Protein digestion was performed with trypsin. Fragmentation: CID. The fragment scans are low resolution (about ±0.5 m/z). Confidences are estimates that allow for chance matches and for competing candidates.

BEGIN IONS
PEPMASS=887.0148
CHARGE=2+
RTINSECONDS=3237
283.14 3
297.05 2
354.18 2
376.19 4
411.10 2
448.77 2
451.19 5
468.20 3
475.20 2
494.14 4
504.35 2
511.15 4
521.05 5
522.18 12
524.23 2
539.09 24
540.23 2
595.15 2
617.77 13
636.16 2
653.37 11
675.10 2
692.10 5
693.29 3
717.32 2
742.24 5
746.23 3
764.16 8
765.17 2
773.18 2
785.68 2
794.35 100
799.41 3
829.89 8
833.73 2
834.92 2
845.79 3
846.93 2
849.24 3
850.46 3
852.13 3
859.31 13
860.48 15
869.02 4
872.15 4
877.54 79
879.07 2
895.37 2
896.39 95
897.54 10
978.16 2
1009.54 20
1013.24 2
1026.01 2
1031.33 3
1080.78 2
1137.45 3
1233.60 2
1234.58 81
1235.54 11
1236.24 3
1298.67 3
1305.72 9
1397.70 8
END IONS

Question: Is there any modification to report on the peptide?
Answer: Yes - a TMT 6/10/11-plex tag on K18.

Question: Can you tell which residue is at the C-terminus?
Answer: It is lysine (K).

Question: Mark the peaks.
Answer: 376.19 y1, 475.20 y2, 742.24 y5, 799.41 y6, 896.39 y7, 1009.54 y8, 1137.45 y10, 1234.58 y11, 617.77 y11++, 1305.72 y12, 653.37 y12++, 794.35 y15++, 829.89 y16++, 283.14 b4, 468.20 b6, 539.09 b7, 764.16 b10, 1031.33 b13, 1298.67 b16, 1397.70 b17, 451.19 b6-NH3, 521.05 b7-H2O, 522.18 b7-NH3, 746.23 b10-H2O, 859.31 b11-H2O, 860.48 b11-NH3, 511.15 a7, 540.23 b7 isotope, 765.17 b10 isotope, 897.54 y7 isotope, 1235.54 y11 isotope

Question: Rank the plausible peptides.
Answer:
1. GGAPGQAPGALPGPGLVK(+229.16) (99%)